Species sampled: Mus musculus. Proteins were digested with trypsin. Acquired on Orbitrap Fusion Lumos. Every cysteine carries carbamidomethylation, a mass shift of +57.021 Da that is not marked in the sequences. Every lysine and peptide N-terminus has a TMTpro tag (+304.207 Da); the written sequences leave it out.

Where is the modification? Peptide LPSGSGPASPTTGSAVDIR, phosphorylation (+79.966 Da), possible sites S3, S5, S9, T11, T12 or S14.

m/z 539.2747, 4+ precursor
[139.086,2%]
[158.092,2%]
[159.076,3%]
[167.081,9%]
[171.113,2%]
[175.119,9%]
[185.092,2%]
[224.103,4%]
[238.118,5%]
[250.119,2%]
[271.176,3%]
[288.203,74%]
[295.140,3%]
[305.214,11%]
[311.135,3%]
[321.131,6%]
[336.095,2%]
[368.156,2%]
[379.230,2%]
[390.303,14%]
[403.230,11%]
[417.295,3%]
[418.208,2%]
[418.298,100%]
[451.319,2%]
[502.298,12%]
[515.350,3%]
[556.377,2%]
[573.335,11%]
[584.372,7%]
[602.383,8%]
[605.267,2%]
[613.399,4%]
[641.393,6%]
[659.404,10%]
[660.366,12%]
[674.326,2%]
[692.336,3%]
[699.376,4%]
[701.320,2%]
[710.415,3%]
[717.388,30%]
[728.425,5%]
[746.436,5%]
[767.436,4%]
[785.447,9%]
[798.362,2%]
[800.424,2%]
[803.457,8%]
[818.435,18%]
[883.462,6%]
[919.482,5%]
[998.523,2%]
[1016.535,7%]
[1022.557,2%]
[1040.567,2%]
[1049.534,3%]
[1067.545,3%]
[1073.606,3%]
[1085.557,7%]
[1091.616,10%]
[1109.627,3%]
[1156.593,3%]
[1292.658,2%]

The modification is assigned to S9: LPSGSGPAS[Phospho]PTTGSAVDIR. Putting the modification on S9 matches y9 at 919.482 and y10 at 1016.535; putting it on T11 does not. When tested against y8 at 818.435, y9 at 919.482 and y10 at 1016.535, the placement at S9 holds and the placement at T12 does not. b5 at 746.436 and b6 at 803.457 will fit S9 but will not fit S5.

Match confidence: 99%
Labelled peaks:
158.092	y1-17
159.076	TG internal
167.081	PS-18 internal
171.113	AV internal
175.119	y1
185.092	PS internal
271.176	y2-17
288.203	y2
305.214	cleaved tag
336.095	PAS[Phospho] internal
390.303	a1
403.230	y3
418.298	b1
502.298	y4
515.350	b2
573.335	y5
584.372	b3-18
602.383	b3
641.393	b4-18
659.404	b4
660.366	y6
699.376	y7-18
717.388	y7
728.425	b5-18
746.436	b5
785.447	b6-18
800.424	y8-18
803.457	b6
818.435	y8
919.482	y9
998.523	y10-18
1016.535	y10
1040.567	b9-98
1085.557	y11-98
1156.593	y12-98